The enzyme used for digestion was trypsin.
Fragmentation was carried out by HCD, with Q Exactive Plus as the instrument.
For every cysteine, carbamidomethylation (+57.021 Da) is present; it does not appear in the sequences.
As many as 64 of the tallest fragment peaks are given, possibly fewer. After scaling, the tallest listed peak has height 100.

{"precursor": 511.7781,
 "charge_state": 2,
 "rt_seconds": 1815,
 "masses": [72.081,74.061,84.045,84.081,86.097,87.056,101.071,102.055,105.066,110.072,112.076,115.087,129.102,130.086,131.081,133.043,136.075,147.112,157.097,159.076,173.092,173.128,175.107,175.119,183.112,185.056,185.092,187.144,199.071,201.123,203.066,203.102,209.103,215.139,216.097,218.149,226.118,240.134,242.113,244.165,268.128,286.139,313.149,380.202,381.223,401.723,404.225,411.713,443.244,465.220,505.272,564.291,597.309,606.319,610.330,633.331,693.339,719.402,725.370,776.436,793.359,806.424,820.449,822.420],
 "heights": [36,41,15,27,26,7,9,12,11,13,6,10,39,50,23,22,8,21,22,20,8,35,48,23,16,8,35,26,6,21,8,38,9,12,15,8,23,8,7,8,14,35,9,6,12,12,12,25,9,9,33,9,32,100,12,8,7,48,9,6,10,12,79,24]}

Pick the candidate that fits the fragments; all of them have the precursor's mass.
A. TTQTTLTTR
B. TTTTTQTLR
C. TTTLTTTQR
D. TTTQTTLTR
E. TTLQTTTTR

C, that is, TTTLTTTQR. Compare the matched b and y ions: 3 for A, 4 for B, 7 for C, 4 for D and 3 for E.

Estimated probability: 99%
Ion assignments: 74.06 a1, 84.05 imm Q-NH3, 86.10 imm L/I, 101.07 imm Q, 175.11 a2, 175.12 y1, 185.09 b2-H2O, 187.14 TL-CO internal, 203.10 b2, 215.14 TL internal, 286.14 b3-H2O, 401.72 y7-H2O++, 404.23 y3, 505.27 y4, 606.32 y5, 719.40 y6, 820.45 y7